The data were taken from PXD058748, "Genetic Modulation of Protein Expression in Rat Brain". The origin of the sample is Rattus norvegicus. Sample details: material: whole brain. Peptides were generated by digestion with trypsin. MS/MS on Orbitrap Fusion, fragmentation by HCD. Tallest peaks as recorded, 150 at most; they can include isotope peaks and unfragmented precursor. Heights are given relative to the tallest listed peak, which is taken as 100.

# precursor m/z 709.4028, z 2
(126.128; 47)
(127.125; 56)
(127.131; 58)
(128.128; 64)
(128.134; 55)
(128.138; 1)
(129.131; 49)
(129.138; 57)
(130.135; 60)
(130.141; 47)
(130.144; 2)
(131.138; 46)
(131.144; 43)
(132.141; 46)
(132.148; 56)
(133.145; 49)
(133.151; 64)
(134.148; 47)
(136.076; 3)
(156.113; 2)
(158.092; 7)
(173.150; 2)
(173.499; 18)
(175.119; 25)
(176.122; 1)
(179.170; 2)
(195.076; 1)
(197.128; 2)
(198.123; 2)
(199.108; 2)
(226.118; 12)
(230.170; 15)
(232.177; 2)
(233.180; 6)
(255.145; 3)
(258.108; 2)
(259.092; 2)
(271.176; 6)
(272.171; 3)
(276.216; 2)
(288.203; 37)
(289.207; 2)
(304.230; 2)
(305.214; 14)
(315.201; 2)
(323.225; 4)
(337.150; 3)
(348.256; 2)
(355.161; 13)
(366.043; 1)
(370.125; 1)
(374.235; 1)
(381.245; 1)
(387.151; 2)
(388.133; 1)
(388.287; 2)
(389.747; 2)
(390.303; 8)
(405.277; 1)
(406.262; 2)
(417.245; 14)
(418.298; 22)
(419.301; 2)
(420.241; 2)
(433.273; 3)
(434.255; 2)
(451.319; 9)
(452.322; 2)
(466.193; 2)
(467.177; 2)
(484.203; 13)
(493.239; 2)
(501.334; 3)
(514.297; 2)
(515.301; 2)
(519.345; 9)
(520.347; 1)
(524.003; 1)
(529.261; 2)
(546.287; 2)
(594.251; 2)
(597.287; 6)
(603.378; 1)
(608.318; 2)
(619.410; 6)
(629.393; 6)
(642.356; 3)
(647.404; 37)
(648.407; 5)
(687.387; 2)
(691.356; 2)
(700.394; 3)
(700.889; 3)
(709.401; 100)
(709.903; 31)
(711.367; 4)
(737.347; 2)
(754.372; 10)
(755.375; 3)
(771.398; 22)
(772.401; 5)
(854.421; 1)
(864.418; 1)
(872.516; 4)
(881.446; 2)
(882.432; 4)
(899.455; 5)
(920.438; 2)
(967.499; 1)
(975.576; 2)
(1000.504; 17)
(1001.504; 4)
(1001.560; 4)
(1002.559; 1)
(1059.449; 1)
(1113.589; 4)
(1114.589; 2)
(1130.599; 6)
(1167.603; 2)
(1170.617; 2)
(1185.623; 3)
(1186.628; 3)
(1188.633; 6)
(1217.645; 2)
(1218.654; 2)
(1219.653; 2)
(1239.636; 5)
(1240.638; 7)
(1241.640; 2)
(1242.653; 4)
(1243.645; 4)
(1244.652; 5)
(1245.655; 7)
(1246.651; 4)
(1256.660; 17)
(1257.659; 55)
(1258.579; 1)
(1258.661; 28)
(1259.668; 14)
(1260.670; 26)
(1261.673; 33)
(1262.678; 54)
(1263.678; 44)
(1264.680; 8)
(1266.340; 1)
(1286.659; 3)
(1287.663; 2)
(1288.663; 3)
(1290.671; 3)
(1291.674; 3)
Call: (tmtpro)-LTQPQEEIR (very high)
Molecular formula: C55[13C]7H105N15[15N]2O20
Precursor error: +0.9 ppm
Matched intensity: 72%
Backbone bonds with an ion: 7 of 8
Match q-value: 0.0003
Source protein: Extracellular leucine-rich repeat and fibronectin type III domain containing 1 (Elfn1, D3ZZ44)
Residues: 359-367
Neutral mass: 1416.791 Da
Order not shown by the fragments: P4-Q5
Assigned peaks: 126.128 reporter ion; 127.125 reporter ion; 127.131 reporter ion; 128.128 reporter ion; 128.134 reporter ion; 128.138 reporter ion; 129.131 reporter ion; 129.138 reporter ion; 130.135 reporter ion; 130.141 reporter ion; 130.144 reporter ion; 131.138 reporter ion; 131.144 reporter ion; 132.141 reporter ion; 132.148 reporter ion; 133.145 reporter ion; 133.151 reporter ion; 134.148 reporter ion; 158.092 y1-NH3; 175.119 y1; 176.122 y1 M+1; 271.176 y2-NH3; 288.203 y2; 289.207 y2 M+1; 305.214 cleaved tag; 337.150 internal PQE-H2O; 355.161 internal PQE; 387.151 internal QEE; 390.303 a1; 417.245 y3; 418.298 b1; 419.301 b1 M+1; 484.203 internal PQEE; 501.334 b2-H2O; 519.345 b2; 520.347 b2 M+1; 529.261 y4-NH3; 546.287 y4; 597.287 internal PQEEI; 619.410 a3; 629.393 b3-H2O; 647.404 b3; 648.407 b3 M+1; 700.394 precursor-H2O^2; 700.889 precursor-NH3^2; 709.401 precursor^2; 709.903 precursor^2 M+1; 754.372 y6-NH3; 755.375 y6-NH3 M+1; 771.398 y6; 772.401 y6 M+1; 872.516 b5; 881.446 y7-H2O; 882.432 y7-NH3; 899.455 y7; 1000.504 y8; 1001.504 y8 M+1; 1001.560 b6; 1002.559 b6 M+1; 1130.599 b7